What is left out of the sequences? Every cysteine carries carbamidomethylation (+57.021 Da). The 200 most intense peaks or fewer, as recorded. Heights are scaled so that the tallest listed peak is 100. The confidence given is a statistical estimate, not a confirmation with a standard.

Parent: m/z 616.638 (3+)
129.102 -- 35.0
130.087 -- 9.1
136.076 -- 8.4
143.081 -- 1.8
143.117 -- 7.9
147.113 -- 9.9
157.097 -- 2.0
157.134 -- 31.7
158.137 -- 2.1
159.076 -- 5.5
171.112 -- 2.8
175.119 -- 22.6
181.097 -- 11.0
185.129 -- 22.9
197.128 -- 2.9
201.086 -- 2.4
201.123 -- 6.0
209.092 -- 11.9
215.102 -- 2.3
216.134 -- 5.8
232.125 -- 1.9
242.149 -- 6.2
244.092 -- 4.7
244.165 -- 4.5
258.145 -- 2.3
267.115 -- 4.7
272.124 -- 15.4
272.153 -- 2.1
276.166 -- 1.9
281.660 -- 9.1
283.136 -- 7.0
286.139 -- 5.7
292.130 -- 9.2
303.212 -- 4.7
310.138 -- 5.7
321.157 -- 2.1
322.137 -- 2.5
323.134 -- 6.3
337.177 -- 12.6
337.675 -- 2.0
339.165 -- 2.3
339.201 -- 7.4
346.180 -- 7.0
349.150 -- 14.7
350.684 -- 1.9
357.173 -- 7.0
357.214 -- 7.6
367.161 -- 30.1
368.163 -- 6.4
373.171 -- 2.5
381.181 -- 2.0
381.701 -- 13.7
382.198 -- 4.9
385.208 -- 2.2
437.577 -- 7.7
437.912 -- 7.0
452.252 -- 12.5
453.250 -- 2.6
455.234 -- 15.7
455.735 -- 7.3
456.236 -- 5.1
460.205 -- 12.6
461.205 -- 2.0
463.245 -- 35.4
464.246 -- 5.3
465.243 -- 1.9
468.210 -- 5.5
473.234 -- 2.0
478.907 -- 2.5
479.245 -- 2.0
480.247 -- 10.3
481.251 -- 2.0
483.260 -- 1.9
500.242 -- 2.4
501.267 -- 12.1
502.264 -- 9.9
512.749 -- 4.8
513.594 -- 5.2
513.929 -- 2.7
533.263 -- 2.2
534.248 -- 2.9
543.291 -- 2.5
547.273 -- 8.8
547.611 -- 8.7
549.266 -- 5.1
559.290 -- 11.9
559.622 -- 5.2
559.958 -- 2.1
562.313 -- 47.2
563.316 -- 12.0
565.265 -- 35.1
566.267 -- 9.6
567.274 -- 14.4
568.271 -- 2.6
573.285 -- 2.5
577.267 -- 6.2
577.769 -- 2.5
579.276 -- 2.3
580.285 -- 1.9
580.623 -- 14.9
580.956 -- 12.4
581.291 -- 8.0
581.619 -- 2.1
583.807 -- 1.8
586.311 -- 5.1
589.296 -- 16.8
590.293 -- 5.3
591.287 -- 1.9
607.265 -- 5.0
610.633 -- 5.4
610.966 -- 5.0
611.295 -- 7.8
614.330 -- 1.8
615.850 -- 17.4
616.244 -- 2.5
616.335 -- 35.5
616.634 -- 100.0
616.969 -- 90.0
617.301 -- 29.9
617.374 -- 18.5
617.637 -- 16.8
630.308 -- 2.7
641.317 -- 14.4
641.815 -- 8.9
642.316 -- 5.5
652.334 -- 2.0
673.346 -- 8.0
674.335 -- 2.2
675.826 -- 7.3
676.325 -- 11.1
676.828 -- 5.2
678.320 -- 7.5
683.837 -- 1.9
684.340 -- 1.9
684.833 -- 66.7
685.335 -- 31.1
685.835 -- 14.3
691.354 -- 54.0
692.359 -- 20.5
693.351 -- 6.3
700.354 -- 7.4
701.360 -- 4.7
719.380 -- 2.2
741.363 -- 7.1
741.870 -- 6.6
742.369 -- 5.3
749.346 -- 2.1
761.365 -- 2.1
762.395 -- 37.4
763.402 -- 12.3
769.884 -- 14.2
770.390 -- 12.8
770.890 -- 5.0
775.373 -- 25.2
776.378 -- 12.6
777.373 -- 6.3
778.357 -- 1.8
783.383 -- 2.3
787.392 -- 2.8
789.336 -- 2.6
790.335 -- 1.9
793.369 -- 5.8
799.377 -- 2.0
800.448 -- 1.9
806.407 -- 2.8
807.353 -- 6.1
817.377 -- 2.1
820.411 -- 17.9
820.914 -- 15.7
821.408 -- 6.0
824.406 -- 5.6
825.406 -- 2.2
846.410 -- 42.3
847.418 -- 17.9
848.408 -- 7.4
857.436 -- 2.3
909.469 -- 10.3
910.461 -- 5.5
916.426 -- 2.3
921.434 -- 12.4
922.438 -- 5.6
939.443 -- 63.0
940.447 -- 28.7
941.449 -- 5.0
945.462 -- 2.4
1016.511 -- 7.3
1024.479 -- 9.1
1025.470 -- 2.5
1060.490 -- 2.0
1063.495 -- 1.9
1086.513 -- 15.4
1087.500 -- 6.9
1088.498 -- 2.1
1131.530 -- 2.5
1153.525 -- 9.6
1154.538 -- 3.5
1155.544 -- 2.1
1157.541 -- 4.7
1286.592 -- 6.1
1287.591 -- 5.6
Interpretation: [Gln->pyro-Glu]-QPTGLSKEDFAEVCKR
Chance of being right: 99%
Modified residues: cyclisation to pyroglutamate on the N-terminus; Matched intensity: 63%; Cleavages seen: 14 of 15; Measured neutral mass: 1846.892 Da; Order not shown by the fragments: Q1-P2
Peak labels: 175.119 (y1), 303.212 (y2), 463.245 (y3), 232.125 (y3^2+), 562.313 (y4), 281.660 (y4^2+), 691.354 (y5), 346.180 (y5^2+), 762.395 (y6), 381.701 (y6^2+), 909.469 (y7), 455.234 (y7^2+), 1024.479 (y8), 512.749 (y8^2+), 1153.525 (y9), 577.267 (y9^2+), 641.317 (y10^2+), 684.833 (y11^2+), 741.363 (y12^2+), 769.884 (y13^2+), 513.594 (y13^3+), 820.411 (y14^2+), 547.273 (y14^3+), 209.092 (b2), 310.138 (b3), 367.161 (b4), 480.247 (b5), 567.274 (b6), 824.406 (b8), 939.443 (b9), 1086.513 (b10), 1157.541 (b11), 579.276 (b11^2+), 1286.592 (b12), 673.346 (y5-H2O), 674.335 (y5-NH3), 337.177 (y5-H2O^2+), 568.271 (y9-H2O^2+), 675.826 (y11-H2O^2+), 676.325 (y11-NH3^2+), 761.365 (y13-NH3^2+), 292.130 (b3-H2O), 349.150 (b4-H2O), 549.266 (b6-H2O), 806.407 (b8-H2O), 921.434 (b9-H2O), 181.097 (a2), 339.165 (a4), 452.252 (a5), 610.633 (p-H2O^3+), 616.634 (p^3+), 143.117 (internal GL-CO), 159.076 (internal TG), 171.112 (internal GL), 201.086 (internal AE), 201.123 (internal LS), 216.134 (internal SK), 258.145 (internal KE), 373.171 (internal KED), 460.205 (internal SKED), 337.675 (y5-H2O^2+ M+1), 368.163 (b4 M+1), 455.735 (y7^2+ M+1), 456.236 (y7^2+ M+2), 461.205 (internal SKED M+1), 464.246 (y3 M+1), 481.251 (b5 M+1), 513.929 (y13^3+ M+1), 547.611 (y14^3+ M+1), 563.316 (y4 M+1), 577.769 (y9^2+ M+1), 610.966 (p-H2O^3+ M+1), 611.295 (p-H2O^3+ M+2), 616.969 (p^3+ M+1), 617.301 (p^3+ M+2), 617.637 (p^3+ M+3), 641.815 (y10^2+ M+1), 642.316 (y10^2+ M+2), 676.828 (y11-NH3^2+ M+1), 685.335 (y11^2+ M+1), 685.835 (y11^2+ M+2), 692.359 (y5 M+1), 741.870 (y12^2+ M+1), 742.369 (y12^2+ M+2), 763.402 (y6 M+1), 770.390 (y13^2+ M+1), 770.890 (y13^2+ M+2), 820.914 (y14^2+ M+1), 821.408 (y14^2+ M+2), 825.406 (b8 M+1), 922.438 (b9-H2O M+1), 940.447 (b9 M+1), 941.449 (b9 M+2), 1287.591 (b12 M+1)

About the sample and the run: Sample species: Homo sapiens. Sample details: strain: HEK293T; material: cells. Digestion of the proteins employed trypsin. Fragmented by HCD.